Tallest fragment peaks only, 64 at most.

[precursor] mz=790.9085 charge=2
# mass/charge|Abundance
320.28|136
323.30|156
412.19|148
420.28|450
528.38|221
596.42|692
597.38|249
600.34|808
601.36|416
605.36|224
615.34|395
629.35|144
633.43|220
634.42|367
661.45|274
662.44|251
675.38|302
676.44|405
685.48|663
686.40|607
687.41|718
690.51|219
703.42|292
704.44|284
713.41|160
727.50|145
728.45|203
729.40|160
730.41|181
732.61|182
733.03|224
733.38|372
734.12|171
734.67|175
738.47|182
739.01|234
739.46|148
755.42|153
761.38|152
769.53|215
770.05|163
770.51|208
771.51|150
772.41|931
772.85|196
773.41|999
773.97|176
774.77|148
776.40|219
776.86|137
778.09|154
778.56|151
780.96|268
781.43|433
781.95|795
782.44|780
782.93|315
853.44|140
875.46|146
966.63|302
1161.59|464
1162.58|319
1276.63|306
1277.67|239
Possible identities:
1) [iTRAQ8plex]-N[Deamidated]ANTFISPQQR	secure
Chemical formula: C61[13C]7H109N20[15N]O22
Calculated mass: 1579.8261 Da
Mass error: -15.0 ppm
Intensity explained: 18%
Bonds covered: 6 of 10
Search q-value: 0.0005
Protein: Matrix Gla protein (Mgp, P08494)
Residues: 39-49
Neutral mass: 1579.802 Da
Residues the ladder does not order: A2-N3, P8-R11
Annotation: 528.38 is y4, 615.34 is y5, 728.45 is y6, 875.46 is y7, 1161.59 is y10, 420.28 is b1, 605.36 is b3, 853.44 is b5, 966.63 is b6, 781.95 is p-18^2, 1162.58 is y10 isotope

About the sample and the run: The sample material stems from Rattus norvegicus. Anti-Flag magnetic bead IP, acidic elution, trypsin digestion, iTRAQ 6-plex labelling, pooled, C18 desalting and high-pH reversed-phase fractionation; nano-LC C18 on Orbitrap Fusion with SPS-MS3 quantification. Recorded for this sample: strain: Sprague Dawley; material: primary neonatal cardiomyocytes; treatment: anti-Flag immunoprecipitation; medium: DMEM/F12 with 10% fetal bovine serum; mixed conditions: 3 Flag-MEF2A transfected and 3 non-transfected control IPs. The protein sample was treated with trypsin for digestion. How were the spectra acquired? On Orbitrap Fusion, using CID. Low-resolution MS/MS; allow 0.5 m/z on fragment masses.